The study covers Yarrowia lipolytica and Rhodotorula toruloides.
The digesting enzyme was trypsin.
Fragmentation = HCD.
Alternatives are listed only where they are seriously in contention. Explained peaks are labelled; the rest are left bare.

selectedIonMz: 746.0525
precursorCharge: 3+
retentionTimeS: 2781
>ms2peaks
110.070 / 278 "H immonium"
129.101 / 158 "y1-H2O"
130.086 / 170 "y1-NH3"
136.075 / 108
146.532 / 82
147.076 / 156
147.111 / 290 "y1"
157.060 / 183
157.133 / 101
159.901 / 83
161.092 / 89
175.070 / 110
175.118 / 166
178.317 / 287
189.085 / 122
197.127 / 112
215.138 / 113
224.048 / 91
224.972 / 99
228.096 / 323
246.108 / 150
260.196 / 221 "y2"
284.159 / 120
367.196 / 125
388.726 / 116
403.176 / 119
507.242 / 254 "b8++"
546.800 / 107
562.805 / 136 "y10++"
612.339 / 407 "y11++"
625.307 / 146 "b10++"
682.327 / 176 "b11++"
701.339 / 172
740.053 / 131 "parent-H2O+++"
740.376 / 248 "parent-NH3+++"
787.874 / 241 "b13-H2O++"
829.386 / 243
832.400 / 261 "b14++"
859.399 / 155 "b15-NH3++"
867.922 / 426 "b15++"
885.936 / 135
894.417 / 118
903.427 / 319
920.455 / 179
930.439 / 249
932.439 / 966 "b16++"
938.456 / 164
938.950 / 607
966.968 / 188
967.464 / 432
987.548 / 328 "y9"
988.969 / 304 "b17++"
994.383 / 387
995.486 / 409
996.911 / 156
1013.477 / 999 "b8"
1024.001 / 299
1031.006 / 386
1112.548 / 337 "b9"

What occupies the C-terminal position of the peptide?
Lysine, i.e. K.

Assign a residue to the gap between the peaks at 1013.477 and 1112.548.
The interval measures 99.071 and matches valine (V), residue mass 99.068.

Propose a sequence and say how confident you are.
RHQTFVEDVHNQTAAEILK
Estimated probability: 99%

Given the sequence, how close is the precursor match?
Theory gives m/z 746.0538; the error is then -1.8 ppm.

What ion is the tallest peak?
The signal at m/z 1013.477 corresponds to b8, namely the first 8 residues (RHQTFVED), charge 1+.